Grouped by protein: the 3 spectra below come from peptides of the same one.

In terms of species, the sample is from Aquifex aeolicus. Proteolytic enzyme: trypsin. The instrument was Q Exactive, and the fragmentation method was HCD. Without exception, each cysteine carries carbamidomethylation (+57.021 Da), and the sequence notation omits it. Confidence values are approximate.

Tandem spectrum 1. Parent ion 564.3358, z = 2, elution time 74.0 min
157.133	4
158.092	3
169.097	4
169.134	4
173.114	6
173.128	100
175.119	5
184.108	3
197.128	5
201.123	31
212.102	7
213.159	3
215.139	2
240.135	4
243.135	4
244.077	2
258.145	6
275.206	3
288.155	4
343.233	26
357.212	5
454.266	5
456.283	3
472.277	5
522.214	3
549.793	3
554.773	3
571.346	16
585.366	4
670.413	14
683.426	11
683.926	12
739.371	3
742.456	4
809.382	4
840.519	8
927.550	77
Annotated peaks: [(343.233, "y_3+ +PVK"), (472.277, "y_4+ +E"), (571.346, "y_5+ +V"), (670.413, "y_6+ +V"), (840.519, "y_8+ +GL"), (927.550, "y_9+ +S"), (201.123, "b_2+ +TV"), (288.155, "b_3+ +S"), (454.266, "y_4-H2O+"), (173.128, "a_2+"), (169.134, "int PV-CO"), (197.128, "int PV"), (213.159, "int LV"), (240.135, "int SGL-H2O"), (258.145, "int SGL"), (357.212, "int VSGL")]
Sequences that fit:
#1 TVSGLVVEPVK (prob. 0.99)

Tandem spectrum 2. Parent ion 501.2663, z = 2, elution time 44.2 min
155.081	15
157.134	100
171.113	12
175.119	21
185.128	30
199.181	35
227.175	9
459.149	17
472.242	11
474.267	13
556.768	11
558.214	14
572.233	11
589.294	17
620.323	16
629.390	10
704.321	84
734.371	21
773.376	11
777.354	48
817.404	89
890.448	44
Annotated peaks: [(474.267, "y_4+"), (589.294, "y_5+ +D"), (704.321, "y_6+ +D"), (817.404, "y_7+ +I"), (185.128, "b_2+ +AL"), (157.134, "a_2+"), (199.181, "int LI-CO"), (227.175, "int LI"), (459.149, "int DDNN")]
Sequences that fit:
#1 ALIDDNNVK (prob. 0.99)

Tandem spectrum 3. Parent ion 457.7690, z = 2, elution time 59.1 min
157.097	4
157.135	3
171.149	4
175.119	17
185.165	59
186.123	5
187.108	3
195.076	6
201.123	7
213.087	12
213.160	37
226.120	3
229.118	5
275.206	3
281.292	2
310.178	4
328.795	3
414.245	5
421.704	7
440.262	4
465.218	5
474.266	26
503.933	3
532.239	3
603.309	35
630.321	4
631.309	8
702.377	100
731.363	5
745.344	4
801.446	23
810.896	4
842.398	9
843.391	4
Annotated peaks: [(175.119, "y_1+ +R"), (474.266, "y_4+ +GIE"), (603.309, "y_5+ +E"), (702.377, "y_6+ +V"), (801.446, "y_7+ +V"), (213.160, "b_2+ +IV"), (185.165, "a_2+"), (201.123, "int VE-CO"), (229.118, "int VE")]
Sequences that fit:
#1 IVVEGIER (prob. 0.99)

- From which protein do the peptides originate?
  Acriflavin resistance protein AcrE (acrE, O66917).

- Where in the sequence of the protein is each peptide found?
  TVSGLVVEPVK (41-51), ALIDDNNVK (280-288), IVVEGIER (358-365).

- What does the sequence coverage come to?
  28 of 374 residues covered (7%).